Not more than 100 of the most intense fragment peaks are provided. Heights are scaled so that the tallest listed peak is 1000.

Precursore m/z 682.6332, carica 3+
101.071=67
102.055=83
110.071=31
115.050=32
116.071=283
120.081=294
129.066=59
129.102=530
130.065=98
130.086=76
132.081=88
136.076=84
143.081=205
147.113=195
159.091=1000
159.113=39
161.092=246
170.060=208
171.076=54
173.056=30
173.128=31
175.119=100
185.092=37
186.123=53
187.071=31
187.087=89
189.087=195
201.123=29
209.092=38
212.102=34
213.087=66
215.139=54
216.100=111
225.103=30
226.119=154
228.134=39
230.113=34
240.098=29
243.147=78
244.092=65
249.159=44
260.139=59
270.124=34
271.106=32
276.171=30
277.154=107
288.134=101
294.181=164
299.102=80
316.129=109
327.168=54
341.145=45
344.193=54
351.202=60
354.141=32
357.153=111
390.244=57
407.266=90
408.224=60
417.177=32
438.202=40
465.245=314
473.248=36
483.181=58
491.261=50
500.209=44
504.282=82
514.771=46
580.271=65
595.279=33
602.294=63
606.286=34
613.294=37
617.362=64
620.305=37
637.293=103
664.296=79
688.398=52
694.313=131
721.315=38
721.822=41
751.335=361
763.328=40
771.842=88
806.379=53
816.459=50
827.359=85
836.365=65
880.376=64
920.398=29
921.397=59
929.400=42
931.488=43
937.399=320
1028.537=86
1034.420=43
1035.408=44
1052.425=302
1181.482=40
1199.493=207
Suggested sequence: STWETNKFN[Deamidated]GEGGGDGGGFK
Posterior probability: 99%
PTMs: deamidation on N9; Calculated mass: 2044.8763 Da; Error: +0.7 ppm; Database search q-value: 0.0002; Protein's organism: Drosophila melanogaster; Observed mass: 2044.878 Da; Order not shown by the fragments: S1-T2
Labelled peaks: 159.091: imm. W, 129.102: y1-H2O, 751.335: y9, 937.399: y11, 465.245: y5, 1052.425: y12, 120.081: imm. F, 161.092: a2, 1199.493: y13, 189.087: b2, 147.113: y1, 294.181: y2, 694.313: y8, 357.153: b3-H2O, 316.129: int(WE), 277.154: y2-NH3, 637.293: y7, 288.134: int(TW), 771.842: y16(2+), 827.359: y17-H2O(2+), 102.055: imm. E, 664.296: y14(2+), 243.147: int(NK), 130.086: y1-NH3, 836.365: y17(2+), 244.092: int(GEG), 580.271: y6, 880.376: y10, 351.202: y3, 408.224: y4, 260.139: int(TW-CO), 171.076: b2-H2O, 344.193: int(TNK), 491.261: int(TNKF), 1035.408: y12-NH3, 1034.420: y12-H2O, 929.400: y18(2+), 721.822: y15(2+) 13C, 1181.482: y13-H2O, 763.328: y16-NH3(2+), 721.315: y15(2+), 270.124: int(TW-H2O), 115.050: int(GG), 417.177: int(TWE), 187.071: int(GE), 173.056: int(N[Deamidated]G), 276.171: y2-H2O, 920.398: y18-H2O(2+)

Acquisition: Organism: Drosophila melanogaster. Protein cleavage by trypsin. Spectra were recorded on Q Exactive using HCD fragmentation.